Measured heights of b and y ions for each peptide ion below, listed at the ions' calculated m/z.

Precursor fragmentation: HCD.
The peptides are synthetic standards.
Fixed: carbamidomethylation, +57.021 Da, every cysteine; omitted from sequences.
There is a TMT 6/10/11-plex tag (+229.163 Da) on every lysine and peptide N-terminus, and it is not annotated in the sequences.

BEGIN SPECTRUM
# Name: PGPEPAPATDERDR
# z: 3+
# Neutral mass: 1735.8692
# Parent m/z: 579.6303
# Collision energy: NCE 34
#Peak m/z,rel_int,Ion
175.119,57,y1
223.627,15,y3 2+
288.148,88,y4 2+
290.146,4,y2
345.662,4,y5 2+
384.244,20,b2
396.186,5,y6 2+
446.247,3,y3
480.231,65,y8 2+
564.276,78,y10 2+
575.290,8,y4
610.340,100,b4
677.323,11,y12 2+
690.317,3,y5
705.834,9,y13 2+
724.373,3,b12 2+
778.430,40,b6
781.886,74,b13 2+
862.401,3,y7
959.454,11,y8
1127.544,3,y10
1162.594,15,b10
1256.587,2,y11
END SPECTRUM

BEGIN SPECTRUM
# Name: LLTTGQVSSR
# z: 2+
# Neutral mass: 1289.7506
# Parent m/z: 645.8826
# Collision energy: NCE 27
#Peak m/z,rel_int,Ion
175.119,44,y1
262.151,7,y2
343.254,100,b1
349.183,8,y3
448.251,6,y4
456.338,55,b2
557.386,27,b3
576.310,3,y5
633.331,18,y6
658.434,19,b4
715.455,9,b5
734.379,25,y7
835.427,53,y8
843.514,39,b6
942.582,26,b7
948.511,78,y9
1029.614,10,b8
1116.646,13,b9
END SPECTRUM

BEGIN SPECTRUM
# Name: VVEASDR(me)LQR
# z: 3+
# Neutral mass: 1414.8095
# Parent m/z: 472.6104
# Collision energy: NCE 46
#Peak m/z,rel_int,Ion
175.119,83,y1
293.693,29,y4 2+
303.178,21,y2
329.239,100,b1
351.206,2,y5 2+
394.722,2,y6 2+
416.262,33,y3
428.307,63,b2
430.241,8,y7 2+
494.762,2,y8 2+
500.785,3,b7 2+
544.296,5,y9 2+
557.350,49,b3
586.378,1,y4
628.387,12,b4
830.446,6,b6
END SPECTRUM

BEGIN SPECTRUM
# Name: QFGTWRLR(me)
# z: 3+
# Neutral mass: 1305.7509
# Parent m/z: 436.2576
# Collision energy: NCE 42
#Peak m/z,rel_int,Ion
120.081,88,Imm-F
189.135,70,y1
229.664,2,y3 2+
302.219,29,y2
322.703,5,y4 2+
358.229,100,b1
401.738,5,y6 2+
475.272,12,y7 2+
503.277,5,b6 2+
505.297,22,b2
562.319,30,b3
644.399,1,y4
663.366,10,b4
802.468,2,y6
849.446,2,b5
949.537,3,y7
END SPECTRUM

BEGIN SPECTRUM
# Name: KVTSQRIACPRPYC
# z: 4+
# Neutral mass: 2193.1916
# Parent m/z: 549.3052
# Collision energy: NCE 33
#Peak m/z,rel_int,Ion
179.048,100,y1
294.218,20,b1 2+
342.112,12,y2
343.752,11,b2 2+
346.663,4,y5 2+
386.917,32,b6 3+
394.276,16,b3 2+
437.792,16,b4 2+
439.165,19,y3
448.291,12,b8 3+
501.634,35,b9 3+
501.821,13,b5 2+
586.019,15,b11 3+
671.932,9,b8 2+
692.318,30,y5
754.858,11,y12 2+
804.393,13,y13 2+
852.349,10,y6
923.386,9,y7
1036.470,7,y8
END SPECTRUM

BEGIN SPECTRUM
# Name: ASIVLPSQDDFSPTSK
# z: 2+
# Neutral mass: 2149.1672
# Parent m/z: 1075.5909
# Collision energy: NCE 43
#Peak m/z,rel_int,Ion
301.207,33,b1
376.276,20,y1
388.239,100,b2
463.308,20,y2
501.323,99,b3
564.355,3,y3
600.392,76,b4
661.408,40,y4
713.476,19,b5
748.440,11,y5
895.509,6,y6
1010.536,4,y7
1125.562,1,y8
1437.706,3,y11
END SPECTRUM